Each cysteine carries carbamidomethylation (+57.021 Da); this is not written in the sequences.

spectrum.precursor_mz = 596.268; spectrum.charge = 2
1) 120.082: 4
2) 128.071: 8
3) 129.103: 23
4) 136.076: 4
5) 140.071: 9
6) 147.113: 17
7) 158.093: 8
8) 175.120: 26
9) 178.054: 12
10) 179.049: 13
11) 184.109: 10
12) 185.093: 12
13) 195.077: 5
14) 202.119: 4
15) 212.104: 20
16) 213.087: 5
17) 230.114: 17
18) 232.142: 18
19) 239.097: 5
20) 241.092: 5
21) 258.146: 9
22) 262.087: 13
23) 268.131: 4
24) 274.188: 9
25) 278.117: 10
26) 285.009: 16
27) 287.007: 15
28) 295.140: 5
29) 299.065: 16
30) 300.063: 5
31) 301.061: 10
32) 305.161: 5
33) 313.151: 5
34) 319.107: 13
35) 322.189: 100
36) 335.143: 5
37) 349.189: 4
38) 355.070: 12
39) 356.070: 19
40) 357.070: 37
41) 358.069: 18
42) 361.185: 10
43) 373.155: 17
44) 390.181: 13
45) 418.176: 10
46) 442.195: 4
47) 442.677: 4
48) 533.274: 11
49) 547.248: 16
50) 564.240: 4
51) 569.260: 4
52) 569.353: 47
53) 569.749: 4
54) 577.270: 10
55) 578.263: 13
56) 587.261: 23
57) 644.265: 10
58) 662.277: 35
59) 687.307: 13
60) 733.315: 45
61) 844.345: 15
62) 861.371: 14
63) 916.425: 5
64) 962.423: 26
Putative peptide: QTTQAS(fo)GEEGR
Posterior probability: 90%
Modified residues: formylation on S6; Calculated monoisotopic mass: 1190.5164 Da; Intensity explained: 33%; Backbone bonds with an ion: 8 of 10; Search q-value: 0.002; Neutral mass: 1190.521 Da; Order not fixed by the main ion series: Q1-T2, G7-E8
Annotation:
| m/z | ion |
|---|---|
| 733.315 | y7 |
| 662.277 | y6 |
| 962.423 | y9 |
| 175.120 | y1 |
| 587.261 | precursor-H2O(2+) |
| 212.104 | b2-H2O |
| 232.142 | y2 |
| 230.114 | b2 |
| 547.248 | y5 |
| 844.345 | y8-NH3 |
| 861.371 | y8 |
| 361.185 | y3 |
| 644.265 | y6-H2O |
| 158.093 | y1-NH3 |
| 213.087 | b2-NH3 |
| 313.151 | b3-H2O |
| 202.119 | a2 |
| 442.195 | b4-NH3 |

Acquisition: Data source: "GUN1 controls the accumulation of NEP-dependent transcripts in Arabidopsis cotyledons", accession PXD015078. The sample under study is from Arabidopsis thaliana. Conditions of this sample: strain: Col-0; genotype: wild type; material: seedlings (cotyledons); treatment: none (no lincomycin); time: 6 days after sowing; extract: soluble protein fraction. Cleavage enzyme: trypsin. Acquisition instrument: Q Exactive.